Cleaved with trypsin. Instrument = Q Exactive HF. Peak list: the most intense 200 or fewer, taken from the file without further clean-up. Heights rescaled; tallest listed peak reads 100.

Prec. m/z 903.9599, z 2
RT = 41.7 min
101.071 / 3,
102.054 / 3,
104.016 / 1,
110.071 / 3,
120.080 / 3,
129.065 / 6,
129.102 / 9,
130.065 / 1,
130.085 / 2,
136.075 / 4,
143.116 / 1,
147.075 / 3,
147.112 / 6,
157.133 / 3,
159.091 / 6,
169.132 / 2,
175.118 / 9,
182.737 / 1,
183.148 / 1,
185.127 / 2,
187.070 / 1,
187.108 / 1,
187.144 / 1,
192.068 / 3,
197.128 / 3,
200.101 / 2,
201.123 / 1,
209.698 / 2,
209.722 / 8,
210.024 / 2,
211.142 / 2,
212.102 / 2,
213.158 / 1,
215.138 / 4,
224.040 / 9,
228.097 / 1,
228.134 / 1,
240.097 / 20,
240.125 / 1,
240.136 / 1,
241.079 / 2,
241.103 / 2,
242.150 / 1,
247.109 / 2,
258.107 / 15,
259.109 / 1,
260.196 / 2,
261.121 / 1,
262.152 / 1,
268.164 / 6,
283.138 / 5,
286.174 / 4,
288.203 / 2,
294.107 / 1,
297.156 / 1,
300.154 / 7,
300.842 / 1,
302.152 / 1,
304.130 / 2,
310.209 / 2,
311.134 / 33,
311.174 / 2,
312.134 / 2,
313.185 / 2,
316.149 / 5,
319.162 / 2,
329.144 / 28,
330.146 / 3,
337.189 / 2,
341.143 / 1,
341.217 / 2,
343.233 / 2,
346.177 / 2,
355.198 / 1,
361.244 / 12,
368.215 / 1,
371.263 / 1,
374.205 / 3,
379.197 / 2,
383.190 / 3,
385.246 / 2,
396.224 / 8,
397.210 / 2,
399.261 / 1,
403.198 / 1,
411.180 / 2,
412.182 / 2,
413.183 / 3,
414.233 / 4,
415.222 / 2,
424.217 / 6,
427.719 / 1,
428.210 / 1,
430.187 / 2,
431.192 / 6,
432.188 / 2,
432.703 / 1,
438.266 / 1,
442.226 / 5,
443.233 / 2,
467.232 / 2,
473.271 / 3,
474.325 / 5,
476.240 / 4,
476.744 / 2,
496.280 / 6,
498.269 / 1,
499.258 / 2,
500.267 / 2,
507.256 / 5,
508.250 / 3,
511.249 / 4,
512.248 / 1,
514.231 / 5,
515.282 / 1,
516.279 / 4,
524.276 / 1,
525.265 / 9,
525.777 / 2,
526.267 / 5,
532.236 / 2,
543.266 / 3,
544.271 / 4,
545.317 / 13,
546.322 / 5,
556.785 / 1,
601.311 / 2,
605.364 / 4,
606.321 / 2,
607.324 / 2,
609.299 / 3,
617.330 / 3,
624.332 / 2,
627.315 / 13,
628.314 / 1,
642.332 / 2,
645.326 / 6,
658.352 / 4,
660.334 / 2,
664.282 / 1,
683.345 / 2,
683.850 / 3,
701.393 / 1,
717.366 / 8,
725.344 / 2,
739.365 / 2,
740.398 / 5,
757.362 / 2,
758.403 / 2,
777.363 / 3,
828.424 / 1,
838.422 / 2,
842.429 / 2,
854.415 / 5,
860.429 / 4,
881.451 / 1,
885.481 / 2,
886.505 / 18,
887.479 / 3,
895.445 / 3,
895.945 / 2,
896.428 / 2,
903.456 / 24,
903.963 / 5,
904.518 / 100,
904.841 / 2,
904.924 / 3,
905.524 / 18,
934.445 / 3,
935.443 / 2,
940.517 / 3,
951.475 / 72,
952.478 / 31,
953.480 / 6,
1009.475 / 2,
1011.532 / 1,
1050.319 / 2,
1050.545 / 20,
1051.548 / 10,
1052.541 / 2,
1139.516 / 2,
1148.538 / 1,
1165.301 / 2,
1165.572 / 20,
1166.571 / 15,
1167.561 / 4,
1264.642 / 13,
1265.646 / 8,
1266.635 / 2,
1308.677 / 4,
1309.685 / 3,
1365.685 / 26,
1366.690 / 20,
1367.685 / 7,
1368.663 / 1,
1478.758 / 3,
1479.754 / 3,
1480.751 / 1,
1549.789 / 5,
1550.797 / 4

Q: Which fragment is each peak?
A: 175.118 y1 +R, 288.203 y2 +L, 545.317 y4 +AW, 660.334 y5 +D, 717.366 y6 +G, 854.415 y7 +H, 951.475 y8 +P, 476.240 y8++, 1050.545 y9 +V, 525.777 y9++, 1165.572 y10 +D, 1264.642 y11 +V, 1365.685 y12 +T, 683.345 y12++, 1478.758 y13 +I, 1549.789 y14 +A, 258.107 b2 +EQ, 329.144 b3 +A, 442.226 b4 +I, 757.362 b7 +TVD, 642.332 y5-H2O, 934.445 y8-NH3, 467.232 y8-H2O++, 1148.538 y10-NH3, 240.097 b2-H2O, 241.079 b2-NH3, 311.134 b3-H2O, 424.217 b4-H2O, 525.265 b5-H2O, 624.332 b6-H2O, 739.365 b7-H2O, 838.422 b8-H2O, 102.054 a1, 414.233 a4, 895.445 prec-NH3++, 157.133 internal-AI-CO, 169.132 internal-VP-CO, 185.127 internal-AI, 187.070 internal-DA, 187.144 internal-IT-CO, 197.128 internal-VP, 200.101 internal-QA, 201.123 internal-TV, 215.138 internal-IT, 268.164 internal-AIT-H2O, 286.174 internal-AIT, 313.185 internal-QAI, 316.149 internal-TVD, 664.282 internal-PHGDAW, 101.071 immonium Q, 110.071 immonium H, 159.091 immonium W, 259.109 b2 13C, 312.134 b3-H2O 13C, 330.146 b3 13C, 443.233 b4 13C, 476.744 y8++ 13C, 526.267 b5-H2O 13C, 546.322 y4 13C, 683.850 y12++ 13C, 895.945 prec-NH3++ 13C, 935.443 y8-NH3 13C, 952.478 y8 13C, 953.480 y8 13C2, 1051.548 y9 13C, 1166.571 y10 13C, 1265.646 y11 13C, 1366.690 y12 13C, 1367.685 y12 13C2, 1479.754 y13 13C, 1480.751 y13 13C2, 1550.797 y14 13C

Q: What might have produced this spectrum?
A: EQAITVDVPHGDAWLR
Confidence: firm, 99%

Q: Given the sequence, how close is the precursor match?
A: That is an error of -0.4 ppm, since the calculated m/z is 903.9603.

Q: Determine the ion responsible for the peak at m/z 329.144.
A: Peak at m/z 329.144, assigned b3: the first 3 residues (EQA), charge 1+.